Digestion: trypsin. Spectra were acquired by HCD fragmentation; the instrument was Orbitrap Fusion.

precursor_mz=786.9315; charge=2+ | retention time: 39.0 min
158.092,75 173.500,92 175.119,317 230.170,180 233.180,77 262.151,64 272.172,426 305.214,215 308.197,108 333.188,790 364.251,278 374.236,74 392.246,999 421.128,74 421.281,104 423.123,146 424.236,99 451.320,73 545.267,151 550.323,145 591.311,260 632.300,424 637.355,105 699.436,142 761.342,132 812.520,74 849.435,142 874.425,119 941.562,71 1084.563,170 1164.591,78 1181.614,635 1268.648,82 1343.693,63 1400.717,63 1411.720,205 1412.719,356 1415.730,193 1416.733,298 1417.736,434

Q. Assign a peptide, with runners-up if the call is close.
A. [+304.2071]-SPPLLESPDASR (prob. 99%)

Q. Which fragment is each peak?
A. 158.09 y1-17; 175.12 y1; 262.15 y2; 305.21 whole tag; 308.20 PPL internal; 333.19 y3; 364.25 a1; 392.25 b1; 421.28 PPLL internal; 545.27 y5; 550.32 PPLLE internal; 591.31 y11(2+); 632.30 y6; 637.36 PPLLES internal; 699.44 b4; 761.34 y7; 812.52 b5; 874.43 y8; 941.56 b6; 1084.56 y10; 1164.59 y11-17; 1181.61 y11

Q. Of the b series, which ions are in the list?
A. b1, b4, b5 and b6.

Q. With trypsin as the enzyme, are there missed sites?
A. None were missed.

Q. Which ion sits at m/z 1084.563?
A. The peak at m/z 1084.563 is the ion y10, which here means the last 10 residues (PLLESPDASR), charge 1+.

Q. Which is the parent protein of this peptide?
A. Sorting nexin-17 (Snx17, Q6AYS6), residues 415 to 426.